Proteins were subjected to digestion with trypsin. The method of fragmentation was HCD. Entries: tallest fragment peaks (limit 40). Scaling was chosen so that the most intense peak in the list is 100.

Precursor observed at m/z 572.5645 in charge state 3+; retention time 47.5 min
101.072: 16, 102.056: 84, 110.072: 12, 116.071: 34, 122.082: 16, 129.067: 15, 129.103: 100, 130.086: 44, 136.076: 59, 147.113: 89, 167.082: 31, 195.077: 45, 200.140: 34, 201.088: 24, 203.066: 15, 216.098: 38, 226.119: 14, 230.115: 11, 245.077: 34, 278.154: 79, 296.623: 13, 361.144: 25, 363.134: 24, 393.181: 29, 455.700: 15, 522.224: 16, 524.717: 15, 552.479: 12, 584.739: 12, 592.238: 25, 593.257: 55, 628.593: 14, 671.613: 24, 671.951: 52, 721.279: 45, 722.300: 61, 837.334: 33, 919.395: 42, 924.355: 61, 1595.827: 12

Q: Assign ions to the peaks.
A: 147.11 y1, 278.15 y2, 393.18 y3, 522.22 y4, 593.26 y5, 722.30 y6, 837.33 y7, 924.36 y8, 216.10 b2, 363.13 b3, 592.24 b5, 721.28 b6, 129.10 y1-H2O, 130.09 y1-NH3, 201.09 internal EA, 203.07 internal SD, 230.12 internal TQ, 245.08 internal DE, 101.07 immonium Q, 102.06 immonium E

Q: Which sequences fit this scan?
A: SQM(+15.99)TQEASDEAEDMK (confidence 0.99)

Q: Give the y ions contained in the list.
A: y1, y2, y3, y4, y5, y6, y7 and y8.